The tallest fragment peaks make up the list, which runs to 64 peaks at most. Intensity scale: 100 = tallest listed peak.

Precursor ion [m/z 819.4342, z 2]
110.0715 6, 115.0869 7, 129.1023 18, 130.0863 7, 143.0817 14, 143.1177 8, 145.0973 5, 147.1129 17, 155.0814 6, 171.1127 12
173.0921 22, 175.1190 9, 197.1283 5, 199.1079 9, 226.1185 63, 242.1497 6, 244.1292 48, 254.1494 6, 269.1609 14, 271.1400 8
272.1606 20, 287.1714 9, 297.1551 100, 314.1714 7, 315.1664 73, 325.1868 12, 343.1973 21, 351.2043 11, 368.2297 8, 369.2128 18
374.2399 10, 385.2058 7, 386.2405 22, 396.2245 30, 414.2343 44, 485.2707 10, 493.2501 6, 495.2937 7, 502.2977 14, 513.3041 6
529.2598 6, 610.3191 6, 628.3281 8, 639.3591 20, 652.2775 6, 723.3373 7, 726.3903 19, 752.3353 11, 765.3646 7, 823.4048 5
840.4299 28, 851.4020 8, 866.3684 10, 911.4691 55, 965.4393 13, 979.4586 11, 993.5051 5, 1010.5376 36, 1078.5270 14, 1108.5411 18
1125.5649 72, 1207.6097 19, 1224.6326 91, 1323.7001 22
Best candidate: AATAVVDVANSHQNIK
Certainty: secure, 99%
Could also be: none close
PTMs: none
Share of listed intensity explained: 84%
Bond coverage: 13 of 15
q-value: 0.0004
Measured neutral mass: 1636.854 Da
Ion assignments:
| m/z | ion |
|---|---|
| 147.1129 | y_1 |
| 374.2399 | y_3 |
| 502.2977 | y_4 |
| 639.3591 | y_5 |
| 726.3903 | y_6 |
| 840.4299 | y_7 |
| 911.4691 | y_8 |
| 1010.5376 | y_9 |
| 1125.5649 | y_10 |
| 1224.6326 | y_11 |
| 1323.7001 | y_12 |
| 143.0817 | b_2 |
| 244.1292 | b_3 |
| 315.1664 | b_4 |
| 414.2343 | b_5 |
| 513.3041 | b_6 |
| 628.3281 | b_7 |
| 129.1023 | y_1-H2O |
| 130.0863 | y_1-NH3 |
| 485.2707 | y_4-NH3 |
| 823.4048 | y_7-NH3 |
| 993.5051 | y_9-NH3 |
| 1108.5411 | y_10-NH3 |
| 1207.6097 | y_11-NH3 |
| 226.1185 | b_3-H2O |
| 297.1551 | b_4-H2O |
| 396.2245 | b_5-H2O |
| 495.2937 | b_6-H2O |
| 610.3191 | b_7-H2O |
| 115.0869 | a_2 |
| 287.1714 | a_4 |
| 386.2405 | a_5 |
| 143.1177 | AV-CO internal |
| 145.0973 | AT-CO internal |
| 155.0814 | AT-H2O internal |
| 171.1127 | AV internal |
| 173.0921 | AT internal |
| 254.1494 | TAV-H2O internal |
| 272.1606 | TAV internal |
| 314.1714 | VVD internal |
| 343.1973 | ATAV internal |
| 385.2058 | AVVD internal |
| 493.2501 | HQNI internal |
| 110.0715 | Imm-H |

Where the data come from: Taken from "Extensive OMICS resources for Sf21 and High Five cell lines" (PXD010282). The study covers Spodoptera frugiperda and Trichoplusia ni. Experimental condition: strain: Sf21; material: cells; extract: tryptic peptides, high pH reversed-phase prefractionated; method: MaxQuant Andromeda peak list, HCD FTMS. Enzyme: trypsin. Fragment peaks have been charge-reduced to 1+ wherever their charge could be determined.